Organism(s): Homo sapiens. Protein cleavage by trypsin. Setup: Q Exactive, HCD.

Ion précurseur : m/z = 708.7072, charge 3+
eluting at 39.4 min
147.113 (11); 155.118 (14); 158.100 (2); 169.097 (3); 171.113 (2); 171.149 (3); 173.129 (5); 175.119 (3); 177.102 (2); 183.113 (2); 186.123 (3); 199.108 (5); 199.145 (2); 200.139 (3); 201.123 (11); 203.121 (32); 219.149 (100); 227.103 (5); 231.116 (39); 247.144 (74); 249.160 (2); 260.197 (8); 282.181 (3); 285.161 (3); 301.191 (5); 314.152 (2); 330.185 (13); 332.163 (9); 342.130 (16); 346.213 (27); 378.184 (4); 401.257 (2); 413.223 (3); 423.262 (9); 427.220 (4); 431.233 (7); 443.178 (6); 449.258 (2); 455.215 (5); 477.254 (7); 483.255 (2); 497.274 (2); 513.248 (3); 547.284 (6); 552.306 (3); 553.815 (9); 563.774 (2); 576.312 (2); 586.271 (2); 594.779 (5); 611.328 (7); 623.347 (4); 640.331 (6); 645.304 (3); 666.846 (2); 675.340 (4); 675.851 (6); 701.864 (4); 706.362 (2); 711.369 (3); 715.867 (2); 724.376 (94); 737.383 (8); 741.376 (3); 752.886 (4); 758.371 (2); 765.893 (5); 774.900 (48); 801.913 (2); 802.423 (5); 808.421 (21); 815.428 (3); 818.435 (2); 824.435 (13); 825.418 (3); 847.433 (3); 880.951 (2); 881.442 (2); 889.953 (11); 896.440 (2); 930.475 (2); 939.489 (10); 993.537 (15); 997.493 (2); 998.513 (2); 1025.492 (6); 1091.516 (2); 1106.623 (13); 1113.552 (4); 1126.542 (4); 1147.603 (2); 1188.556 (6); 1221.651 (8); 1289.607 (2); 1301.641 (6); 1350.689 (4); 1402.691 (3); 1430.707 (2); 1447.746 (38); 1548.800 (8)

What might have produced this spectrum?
{"FVVMVTPEDLK(+57.02)ANAEYIK": "probable, 90%"}

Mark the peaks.
  219.149 a2+
  724.376 y12++
  247.144 b2+
  774.900 y13++
  231.116 int. VM
  1447.746 y12+
  203.121 int. VM-CO
  346.213 b3+
  808.421 y7+
  342.130 int. PED
  993.537 y8+
  1106.623 y9+
  824.435 y14++
  330.185 int. VVM
  201.123 int. VT
  147.113 y1+
  889.953 y15++
  939.489 y16++
  553.815 y9++
  423.262 y3+
  332.163 int. MVT
  260.197 y2+
  1221.651 y10+
  737.383 y6+
  1548.800 y13+
  431.233 int. VMVT
  611.328 y10++
  477.254 b4+
  443.178 int. TPED
  640.331 int. PEDLK(+57.02)
  675.851 y11++
  227.103 int. PE
  765.893 y13-H2O++
  199.108 int. TP
  173.129 int. VT-CO
  455.215 int. PEDL
  1350.689 y11+
  623.347 y5+
  427.220 int. VTPE
  815.428 y14-H2O++
  552.306 y4+
  711.369 int. PEDLK(+57.02)A
  171.149 int. VV-CO
  1430.707 y12-NH3+
  199.145 int. VV
  449.258 a4+
  715.867 y12-NH3++
  881.442 y15-NH3++
  666.846 y11-H2O++
  183.113 int. VT-H2O
  314.152 int. MVT-H2O
  171.113 int. TP-CO
  497.274 y8++
  880.951 y15-H2O++

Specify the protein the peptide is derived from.
Acetyl-CoA carboxylase 1 (ACACA, Q13085), residues 153 to 170 (other genes whose proteins hold it: 1).

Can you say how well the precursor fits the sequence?
The error is +1.2 ppm relative to the theoretical m/z of 708.7064.

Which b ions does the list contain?
b2, b3 and b4.

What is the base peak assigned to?
m/z 219.149 is a2+: the first 2 residues (FV), charge 1+, minus CO.